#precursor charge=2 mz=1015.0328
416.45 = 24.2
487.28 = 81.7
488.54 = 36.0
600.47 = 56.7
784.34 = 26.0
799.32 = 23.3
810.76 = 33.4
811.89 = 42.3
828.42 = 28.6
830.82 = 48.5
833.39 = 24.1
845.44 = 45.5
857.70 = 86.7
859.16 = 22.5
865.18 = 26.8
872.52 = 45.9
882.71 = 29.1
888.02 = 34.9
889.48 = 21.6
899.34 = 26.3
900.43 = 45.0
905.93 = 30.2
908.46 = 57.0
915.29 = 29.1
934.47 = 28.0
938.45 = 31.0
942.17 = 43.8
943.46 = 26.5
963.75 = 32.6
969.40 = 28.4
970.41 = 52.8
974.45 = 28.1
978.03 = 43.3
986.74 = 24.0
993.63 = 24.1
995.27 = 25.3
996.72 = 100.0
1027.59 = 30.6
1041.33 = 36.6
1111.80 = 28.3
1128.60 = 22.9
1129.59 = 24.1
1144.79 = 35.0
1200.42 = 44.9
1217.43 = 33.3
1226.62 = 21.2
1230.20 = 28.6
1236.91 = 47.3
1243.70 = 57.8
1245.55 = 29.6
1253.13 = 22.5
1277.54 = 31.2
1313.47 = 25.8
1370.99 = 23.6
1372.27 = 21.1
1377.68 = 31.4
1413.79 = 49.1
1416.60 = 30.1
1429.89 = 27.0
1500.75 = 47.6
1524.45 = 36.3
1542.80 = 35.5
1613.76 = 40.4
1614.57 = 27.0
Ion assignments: 416.45 (y3), 487.28 (y4), 600.47 (y5), 872.52 (y16^2), 908.46 (y17^2), 974.45 (a10), 1027.59 (y9), 1128.60 (y10), 1226.62 (y11-17), 1243.70 (y11), 1245.55 (b12), 1413.79 (y13), 1500.75 (y14), 1542.80 (b15), 1613.76 (b16), 1614.57 (b16 isotope)
Assignment: TLAENSGLDTQDAIIALQR
Reliability: 99%
Mods: none
Intensity explained: 28%
Bond coverage: 11 of 18
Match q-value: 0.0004
From protein: Uncharacterized protein (KP509_16G067100, A0A8T2T2W1)
Order not shown by the fragments: T1-L2, E4-N5, G7-L8, Q11-D12, A13-I14, L17-R19

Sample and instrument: Sampled organism(s): Ceratopteris richardii. Conditions of this sample: run type: fraction series; material: frond extract; extract: native extract, size exclusion chromatography. The protease used was trypsin. Instrument | Orbitrap Fusion. MS2 resolution: low (0.5 m/z tolerance).